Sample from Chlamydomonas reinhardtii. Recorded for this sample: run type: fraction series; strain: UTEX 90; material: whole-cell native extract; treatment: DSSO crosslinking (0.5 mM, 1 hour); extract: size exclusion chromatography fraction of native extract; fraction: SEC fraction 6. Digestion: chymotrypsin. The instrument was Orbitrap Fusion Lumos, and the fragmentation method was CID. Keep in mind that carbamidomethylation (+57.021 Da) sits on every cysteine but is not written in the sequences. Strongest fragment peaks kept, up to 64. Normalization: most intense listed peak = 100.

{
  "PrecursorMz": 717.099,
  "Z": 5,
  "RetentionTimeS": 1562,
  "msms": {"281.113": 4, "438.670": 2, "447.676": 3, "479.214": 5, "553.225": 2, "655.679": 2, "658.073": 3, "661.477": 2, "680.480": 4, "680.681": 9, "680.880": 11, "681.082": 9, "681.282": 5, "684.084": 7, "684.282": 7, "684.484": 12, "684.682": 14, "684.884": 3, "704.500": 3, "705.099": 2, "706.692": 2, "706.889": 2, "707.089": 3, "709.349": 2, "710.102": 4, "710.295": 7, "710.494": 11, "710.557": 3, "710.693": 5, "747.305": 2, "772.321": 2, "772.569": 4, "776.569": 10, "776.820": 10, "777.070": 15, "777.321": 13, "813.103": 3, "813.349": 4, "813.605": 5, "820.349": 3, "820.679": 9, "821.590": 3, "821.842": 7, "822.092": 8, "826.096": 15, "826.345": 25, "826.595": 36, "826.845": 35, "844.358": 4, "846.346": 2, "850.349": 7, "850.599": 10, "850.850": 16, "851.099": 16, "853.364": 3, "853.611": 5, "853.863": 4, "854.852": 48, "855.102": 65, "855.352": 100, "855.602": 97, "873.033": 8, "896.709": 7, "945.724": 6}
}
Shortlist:
* DGCKASQM(+15.99)ASAPRTEDCVGCKRCETACPTDF (0.90)
Modified residues: oxidation on M8
Formula: C139H225N45O54S6
Share of listed intensity explained: 11%
Backbone bonds with an ion: 8 of 30
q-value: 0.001
Protein: Photosystem I iron-sulfur center (psaC, Q00914)
Position in protein: 32-62
Protein's organism: Chlamydomonas reinhardtii
Measured neutral mass: 3580.459 Da
Labelled peaks:
y2 281.113
y4 479.214
y6 710.295
y14^2+ 850.850
y20^3+ 820.349
y22^3+ 873.033
y23^3+ 896.709
y24^3+ 945.724
b7 747.305
b8^2+ 447.676
y11-NH3^2+ 684.282
b8-H2O^2+ 438.670
b11-H2O^2+ 553.225
y20^3+ iso1 820.679